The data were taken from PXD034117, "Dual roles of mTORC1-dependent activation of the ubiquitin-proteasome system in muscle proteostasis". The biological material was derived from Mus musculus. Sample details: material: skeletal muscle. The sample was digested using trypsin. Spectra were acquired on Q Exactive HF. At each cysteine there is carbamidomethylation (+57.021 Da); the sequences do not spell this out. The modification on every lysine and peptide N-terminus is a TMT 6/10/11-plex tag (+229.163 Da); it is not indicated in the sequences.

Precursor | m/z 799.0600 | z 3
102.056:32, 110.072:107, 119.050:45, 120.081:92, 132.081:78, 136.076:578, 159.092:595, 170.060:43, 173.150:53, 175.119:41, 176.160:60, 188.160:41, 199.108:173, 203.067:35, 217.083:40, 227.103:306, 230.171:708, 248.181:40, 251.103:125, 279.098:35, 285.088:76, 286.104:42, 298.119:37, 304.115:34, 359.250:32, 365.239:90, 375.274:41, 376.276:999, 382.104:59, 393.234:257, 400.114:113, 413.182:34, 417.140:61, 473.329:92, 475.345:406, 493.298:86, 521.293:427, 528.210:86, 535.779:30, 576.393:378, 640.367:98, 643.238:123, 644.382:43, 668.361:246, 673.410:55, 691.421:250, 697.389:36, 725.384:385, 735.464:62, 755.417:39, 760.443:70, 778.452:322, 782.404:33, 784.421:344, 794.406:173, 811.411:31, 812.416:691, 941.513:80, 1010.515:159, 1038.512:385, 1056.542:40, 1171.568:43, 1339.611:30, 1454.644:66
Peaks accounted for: 376.276 y_1+ | 475.345 y_2+ | 576.393 y_3+ | 691.421 y_4+ | 778.452 y_5+ | 941.513 y_6+ | 1056.542 y_7+ | 1171.568 y_8+ | 393.234 b_1+ | 521.293 b_2+ | 668.361 b_3+ | 725.384 b_4+ | 812.416 b_5+ | 1038.512 b_7+ | 1339.611 b_9+ | 1454.644 b_10+ | 359.250 y_1-NH3+ | 673.410 y_4-H2O+ | 760.443 y_5-H2O+ | 794.406 b_5-H2O+ | 365.239 a_1+ | 493.298 a_2+ | 640.367 a_3+ | 697.389 a_4+ | 784.421 a_5+ | 1010.515 a_7+ | 199.108 internal-PE-CO | 203.067 internal-SD | 217.083 internal-DT | 227.103 internal-PE | 251.103 internal-YS | 279.098 internal-DY | 286.104 internal-SDT-H2O | 304.115 internal-SDT | 413.182 internal-PEW | 417.140 internal-WDD | 528.210 internal-PEWD | 643.238 internal-PEWDD | 102.056 immonium E | 120.081 immonium F | 136.076 immonium Y | 159.092 immonium W | 230.171 tag ion
Sequence: YQFGSPEWDDYSDTVK (confident)
Modified residues: only the fixed ones | Theoretical neutral mass: 2394.1422 Da | Matched intensity: 89% | Observed mass: 2394.158 Da